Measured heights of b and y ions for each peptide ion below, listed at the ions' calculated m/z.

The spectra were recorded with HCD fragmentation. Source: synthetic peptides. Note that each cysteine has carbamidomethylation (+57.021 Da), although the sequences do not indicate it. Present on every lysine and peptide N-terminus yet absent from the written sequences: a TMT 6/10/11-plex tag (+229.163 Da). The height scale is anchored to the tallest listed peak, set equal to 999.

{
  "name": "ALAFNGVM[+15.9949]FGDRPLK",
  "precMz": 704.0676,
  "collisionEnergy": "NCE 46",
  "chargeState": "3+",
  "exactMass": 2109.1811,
  "peakList": [[293.71, 70, "y3++"], [301.21, 999, "b1+"], [371.76, 300, "y4++"], [376.28, 609, "y1+"], [414.29, 799, "b2+"], [457.78, 40, "y6++"], [485.33, 949, "b3+"], [489.36, 190, "y2+"], [531.32, 80, "y7++"], [586.41, 759, "y3+"], [632.40, 390, "b4+"], [742.51, 130, "y4+"], [746.44, 280, "b5+"], [803.46, 460, "b6+"], [902.53, 120, "b7+"], [905.50, 20, "y14++"], [914.56, 40, "y6+"], [1061.63, 40, "y7+"], [1478.80, 10, "y11+"], [1734.92, 30, "b14+"]]
}

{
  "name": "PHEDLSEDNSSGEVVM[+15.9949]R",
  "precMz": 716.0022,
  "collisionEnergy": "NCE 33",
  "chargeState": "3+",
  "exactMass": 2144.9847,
  "peakList": [[175.12, 100, "y1+"], [232.64, 50, "b2++"], [297.17, 90, "b3++"], [322.15, 120, "y2+"], [354.68, 999, "b4++"], [411.22, 380, "b5++"], [421.22, 210, "y3+"], [454.74, 340, "b6++"], [464.28, 180, "b2+"], [519.26, 210, "b7++"], [520.29, 250, "y4+"], [576.77, 769, "b8++"], [593.32, 120, "b3+"], [633.79, 330, "b9++"], [649.33, 110, "y5+"], [677.31, 250, "b10++"], [706.36, 480, "y6+"], [708.35, 420, "b4+"], [793.39, 390, "y7+"], [813.86, 60, "b13++"], [821.44, 310, "b5+"], [863.39, 20, "b14++"], [880.42, 250, "y8+"], [908.47, 180, "b6+"], [994.46, 120, "y9+"], [1037.51, 130, "b7+"], [1109.49, 90, "y10+"], [1152.54, 110, "b8+"], [1266.58, 30, "b9+"]]
}

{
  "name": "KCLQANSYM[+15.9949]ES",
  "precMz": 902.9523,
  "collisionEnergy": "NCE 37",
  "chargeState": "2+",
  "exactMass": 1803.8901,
  "peakList": [[106.05, 20, "y1+"], [235.09, 10, "y2+"], [382.13, 100, "y3+"], [530.32, 360, "b5++"], [587.34, 889, "b6++"], [587.43, 130, "b1+"], [630.86, 999, "b7++"], [712.39, 340, "b8++"], [747.46, 110, "b2+"], [785.91, 50, "b9++"], [860.54, 120, "b3+"], [988.60, 240, "b4+"], [1059.64, 100, "b5+"], [1173.68, 170, "b6+"], [1260.71, 60, "b7+"]]
}